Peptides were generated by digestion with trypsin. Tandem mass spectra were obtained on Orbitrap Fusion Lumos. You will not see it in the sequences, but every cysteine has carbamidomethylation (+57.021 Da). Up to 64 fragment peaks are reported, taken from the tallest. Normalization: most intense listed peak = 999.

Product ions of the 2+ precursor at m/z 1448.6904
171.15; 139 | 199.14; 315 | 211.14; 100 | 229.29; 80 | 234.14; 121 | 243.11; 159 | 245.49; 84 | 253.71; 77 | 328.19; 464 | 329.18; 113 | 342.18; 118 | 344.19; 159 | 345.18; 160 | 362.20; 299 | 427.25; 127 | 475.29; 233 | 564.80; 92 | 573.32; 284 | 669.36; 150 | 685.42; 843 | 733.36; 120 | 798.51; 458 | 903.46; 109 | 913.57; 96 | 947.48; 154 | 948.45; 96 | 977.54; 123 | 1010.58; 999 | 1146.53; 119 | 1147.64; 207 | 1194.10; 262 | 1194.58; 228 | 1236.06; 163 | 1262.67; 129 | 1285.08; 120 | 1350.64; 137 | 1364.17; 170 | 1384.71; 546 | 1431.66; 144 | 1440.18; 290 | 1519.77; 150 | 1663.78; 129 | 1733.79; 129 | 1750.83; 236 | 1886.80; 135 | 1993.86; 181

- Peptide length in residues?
  It contains 25 residues.

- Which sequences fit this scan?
  VVEVNQYANECAEENHPDLPLIQSK
ID confidence: 99%

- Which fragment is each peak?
  171.15 a2+ | 199.14 b2+ | 211.14 LP internal | 234.14 y2+ | 243.11 NQ internal | 328.19 b3+ | 329.18 IQS internal | 342.18 VNQ internal | 344.19 y3-H2O+ | 345.18 y3-NH3+ | 362.20 y3+ | 427.25 b4+ | 475.29 y4+ | 669.36 b6+ | 685.42 y6+ | 798.51 y7+ | 903.46 b8+ | 1010.58 y9+ | 1146.53 b10+ | 1147.64 y10+ | 1285.08 y22++ | 1440.18 p-NH3++ | 1519.77 y13+ | 1733.79 y15-NH3+ | 1750.83 y15+ | 1886.80 b16+

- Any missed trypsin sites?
  Count: 0.

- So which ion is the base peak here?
  m/z 1010.58 is due to y9+, that is, the last 9 residues (PDLPLIQSK), charge 1+.